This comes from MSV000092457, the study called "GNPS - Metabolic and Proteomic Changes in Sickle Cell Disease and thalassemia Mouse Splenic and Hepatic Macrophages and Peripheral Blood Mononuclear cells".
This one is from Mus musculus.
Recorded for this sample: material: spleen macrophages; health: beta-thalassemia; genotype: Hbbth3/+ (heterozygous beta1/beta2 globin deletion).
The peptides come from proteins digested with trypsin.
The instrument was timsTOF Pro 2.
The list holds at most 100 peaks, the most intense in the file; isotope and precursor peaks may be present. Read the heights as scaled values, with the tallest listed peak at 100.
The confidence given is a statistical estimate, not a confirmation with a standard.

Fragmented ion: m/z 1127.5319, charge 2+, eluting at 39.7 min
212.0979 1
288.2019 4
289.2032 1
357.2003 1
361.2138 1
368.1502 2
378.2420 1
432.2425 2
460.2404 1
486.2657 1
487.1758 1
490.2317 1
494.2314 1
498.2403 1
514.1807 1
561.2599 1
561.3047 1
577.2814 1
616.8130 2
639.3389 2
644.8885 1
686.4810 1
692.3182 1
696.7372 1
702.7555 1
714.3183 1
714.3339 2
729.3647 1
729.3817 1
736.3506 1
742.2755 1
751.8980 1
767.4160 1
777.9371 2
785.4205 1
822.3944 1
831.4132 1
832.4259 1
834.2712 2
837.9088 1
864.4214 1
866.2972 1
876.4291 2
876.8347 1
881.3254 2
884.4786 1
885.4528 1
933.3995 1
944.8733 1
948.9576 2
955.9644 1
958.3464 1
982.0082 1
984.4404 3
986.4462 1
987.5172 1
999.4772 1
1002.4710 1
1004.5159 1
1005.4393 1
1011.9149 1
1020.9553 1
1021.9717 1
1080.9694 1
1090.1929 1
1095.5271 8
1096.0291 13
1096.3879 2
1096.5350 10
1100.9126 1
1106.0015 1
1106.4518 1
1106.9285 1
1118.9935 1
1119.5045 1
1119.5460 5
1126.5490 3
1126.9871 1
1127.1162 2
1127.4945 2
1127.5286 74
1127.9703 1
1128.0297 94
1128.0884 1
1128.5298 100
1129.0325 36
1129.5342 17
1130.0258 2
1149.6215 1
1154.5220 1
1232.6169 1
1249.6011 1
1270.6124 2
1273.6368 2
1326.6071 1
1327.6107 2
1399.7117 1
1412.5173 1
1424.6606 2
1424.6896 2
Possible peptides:
1) C[+39.9949]SVIRDSLLQDGEFTM[+15.9949]DLR: 35%
2) anything else: 65%
Fragment assignments:
parent-CH4SO^2+ isotope	1096.03
parent-CH4SO^2+ 2nd isotope	1096.54
parent-CH4SO^2+	1095.53
y2	288.20
y8	984.44
b11	1270.61
b12	1327.61
y4-CH4SO	486.27
b6	714.32
parent-NH3^2+ isotope	1119.50
y2 isotope	289.20
parent-NH3^2+	1118.99